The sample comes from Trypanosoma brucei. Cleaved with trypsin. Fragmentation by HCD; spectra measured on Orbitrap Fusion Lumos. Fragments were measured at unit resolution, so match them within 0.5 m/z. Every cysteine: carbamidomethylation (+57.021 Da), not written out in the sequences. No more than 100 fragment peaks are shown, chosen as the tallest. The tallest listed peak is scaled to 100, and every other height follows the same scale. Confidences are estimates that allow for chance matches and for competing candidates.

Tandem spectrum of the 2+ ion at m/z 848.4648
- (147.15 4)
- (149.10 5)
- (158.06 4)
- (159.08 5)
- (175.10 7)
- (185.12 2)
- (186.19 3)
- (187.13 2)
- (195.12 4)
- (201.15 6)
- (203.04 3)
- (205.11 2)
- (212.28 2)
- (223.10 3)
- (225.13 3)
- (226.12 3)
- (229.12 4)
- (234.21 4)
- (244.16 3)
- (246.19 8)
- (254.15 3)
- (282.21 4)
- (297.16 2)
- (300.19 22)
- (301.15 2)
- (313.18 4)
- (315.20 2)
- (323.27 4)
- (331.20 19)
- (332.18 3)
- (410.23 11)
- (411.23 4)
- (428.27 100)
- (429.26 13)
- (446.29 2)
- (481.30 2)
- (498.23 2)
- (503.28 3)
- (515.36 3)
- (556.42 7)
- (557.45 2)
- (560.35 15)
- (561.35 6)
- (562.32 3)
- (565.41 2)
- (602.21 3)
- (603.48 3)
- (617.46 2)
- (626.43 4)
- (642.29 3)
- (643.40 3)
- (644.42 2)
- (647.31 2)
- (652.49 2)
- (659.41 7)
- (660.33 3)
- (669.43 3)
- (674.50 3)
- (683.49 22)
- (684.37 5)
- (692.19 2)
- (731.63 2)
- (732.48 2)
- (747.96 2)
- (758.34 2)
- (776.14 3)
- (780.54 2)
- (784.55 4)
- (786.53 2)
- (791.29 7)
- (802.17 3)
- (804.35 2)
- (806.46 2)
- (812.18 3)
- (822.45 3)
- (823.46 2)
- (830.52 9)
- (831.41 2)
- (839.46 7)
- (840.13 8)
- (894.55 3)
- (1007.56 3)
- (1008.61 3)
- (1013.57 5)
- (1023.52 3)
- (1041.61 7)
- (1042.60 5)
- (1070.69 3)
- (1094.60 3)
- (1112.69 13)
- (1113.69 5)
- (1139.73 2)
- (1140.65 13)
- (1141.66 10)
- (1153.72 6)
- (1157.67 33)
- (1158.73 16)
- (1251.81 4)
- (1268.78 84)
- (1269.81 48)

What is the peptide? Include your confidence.
DISGPRPGNFVKPPSK
Est. probability: 99%

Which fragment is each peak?
y1 at 147.15 | y2 at 234.21 | y3 at 331.20 | y4 at 428.27 | y5 at 556.42 | y10 at 1070.69 | b2 at 229.12 | b6 at 626.43 | b8 at 780.54 | b9 at 894.55 | b10 at 1041.61 | b11 at 1140.65 | b12 at 1268.78 | b13++ at 683.49 | y4-H2O at 410.23 | y7-H2O at 784.55 | b10-H2O at 1023.52 | b12-NH3 at 1251.81 | a2 at 201.15 | a10 at 1013.57 | a11 at 1112.69 | y4 13C at 429.26 | y5 13C at 557.45 | b10 13C at 1042.60 | b11 13C at 1141.66 | b12 13C at 1269.81

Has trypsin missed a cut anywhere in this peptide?
Zero.

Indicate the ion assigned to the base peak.
Peak m/z 428.27 -> y4: the last 4 residues (PPSK), charge 1+.